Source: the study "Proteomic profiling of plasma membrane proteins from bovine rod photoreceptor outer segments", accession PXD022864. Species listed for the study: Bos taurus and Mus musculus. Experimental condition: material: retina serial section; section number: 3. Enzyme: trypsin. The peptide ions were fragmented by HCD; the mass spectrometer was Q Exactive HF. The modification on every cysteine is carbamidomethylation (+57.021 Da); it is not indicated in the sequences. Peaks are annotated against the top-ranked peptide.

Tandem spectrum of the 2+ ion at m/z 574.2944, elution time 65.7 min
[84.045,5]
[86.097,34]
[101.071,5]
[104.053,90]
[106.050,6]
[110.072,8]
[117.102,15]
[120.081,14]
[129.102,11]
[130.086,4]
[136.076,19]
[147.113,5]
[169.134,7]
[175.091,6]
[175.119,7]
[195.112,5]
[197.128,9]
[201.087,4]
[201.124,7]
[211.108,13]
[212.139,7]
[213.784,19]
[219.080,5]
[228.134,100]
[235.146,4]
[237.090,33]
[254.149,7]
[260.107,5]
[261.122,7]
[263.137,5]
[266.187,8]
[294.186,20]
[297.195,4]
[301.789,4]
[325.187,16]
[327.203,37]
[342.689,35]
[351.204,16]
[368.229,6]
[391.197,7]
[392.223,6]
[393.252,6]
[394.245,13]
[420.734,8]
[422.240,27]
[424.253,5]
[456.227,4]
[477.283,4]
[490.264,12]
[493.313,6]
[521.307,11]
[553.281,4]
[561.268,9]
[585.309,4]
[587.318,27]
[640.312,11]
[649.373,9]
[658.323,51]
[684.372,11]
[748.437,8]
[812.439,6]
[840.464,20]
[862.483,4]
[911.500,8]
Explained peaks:
- y1, 106.050
- y2, 237.090
- y6, 561.268
- y7, 658.323
- b2, 228.134
- b3, 327.203
- b4, 490.264
- b5, 587.318
- b6, 684.372
- b8, 840.464
- b9, 911.500
- y2-H2O, 219.080
- y7-H2O, 640.312
- b2-NH3, 211.108
- PV-CO internal, 169.134
- PP internal, 195.112
- PV internal, 197.128
- VY-CO internal, 235.146
- PVG internal, 254.149
- GAM internal, 260.107
- YP internal, 261.122
- VY internal, 263.137
- PVGA internal, 325.187
- PPVG internal, 351.204
- QVY internal, 391.197
- PPVGA internal, 422.240
- PVGAM internal, 456.227
- PPVGAM internal, 553.281
- immonium Q-NH3, 84.045
- immonium Q, 101.071
- immonium M, 104.053
- immonium Y, 136.076
Interpretation: VQVYPPVGAMS (99%)
Chemical formula: C52H82N12O15S
Precursor error: -0.1 ppm
Intensity explained: 65%
Cleavages seen: 8 of 10
From protein: S-arrestin (Sag, P20443)
Protein's organism: Mus musculus